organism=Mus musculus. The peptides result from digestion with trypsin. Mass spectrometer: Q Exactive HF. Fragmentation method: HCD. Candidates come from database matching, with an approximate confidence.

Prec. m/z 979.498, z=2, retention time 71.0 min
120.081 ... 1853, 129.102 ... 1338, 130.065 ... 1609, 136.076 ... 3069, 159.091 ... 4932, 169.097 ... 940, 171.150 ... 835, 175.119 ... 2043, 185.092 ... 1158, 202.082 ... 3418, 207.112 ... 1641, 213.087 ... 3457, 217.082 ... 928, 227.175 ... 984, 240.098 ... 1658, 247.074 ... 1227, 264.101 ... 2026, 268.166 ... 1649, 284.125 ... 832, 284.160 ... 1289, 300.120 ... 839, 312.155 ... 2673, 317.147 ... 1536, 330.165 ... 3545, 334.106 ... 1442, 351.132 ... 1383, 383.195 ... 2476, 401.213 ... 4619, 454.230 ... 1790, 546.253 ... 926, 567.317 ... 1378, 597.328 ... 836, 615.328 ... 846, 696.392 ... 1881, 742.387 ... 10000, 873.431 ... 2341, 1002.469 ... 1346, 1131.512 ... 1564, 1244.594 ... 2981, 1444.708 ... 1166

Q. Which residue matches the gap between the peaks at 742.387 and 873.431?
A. Measured gap 131.044 versus residue mass 131.040: a match to methionine (M).

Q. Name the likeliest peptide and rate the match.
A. TDILATVLEEMPPFPER
Certainty: high, 99%
Lower-ranked matches: none close

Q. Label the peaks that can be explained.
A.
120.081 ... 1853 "imm. F", 129.102 ... 1338 "none", 130.065 ... 1609 "none", 136.076 ... 3069 "none", 159.091 ... 4932 "none", 169.097 ... 940 "none", 171.150 ... 835 "none", 175.119 ... 2043 "y1", 185.092 ... 1158 "none", 202.082 ... 3418 "none", 207.112 ... 1641 "none", 213.087 ... 3457 "none", 217.082 ... 928 "b2", 227.175 ... 984 "internal IL", 240.098 ... 1658 "none", 247.074 ... 1227 "none", 264.101 ... 2026 "none", 268.166 ... 1649 "none", 284.125 ... 832 "none", 284.160 ... 1289 "none", 300.120 ... 839 "none", 312.155 ... 2673 "b3-H2O", 317.147 ... 1536 "none", 330.165 ... 3545 "b3", 334.106 ... 1442 "none", 351.132 ... 1383 "none", 383.195 ... 2476 "none", 401.213 ... 4619 "y3", 454.230 ... 1790 "none", 546.253 ... 926 "none", 567.317 ... 1378 "none", 597.328 ... 836 "b6-H2O", 615.328 ... 846 "b6", 696.392 ... 1881 "b7-H2O", 742.387 ... 10000 "y6", 873.431 ... 2341 "y7", 1002.469 ... 1346 "y8", 1131.512 ... 1564 "y9", 1244.594 ... 2981 "y10", 1444.708 ... 1166 "y12"

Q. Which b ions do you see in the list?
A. b2, b3 and b6.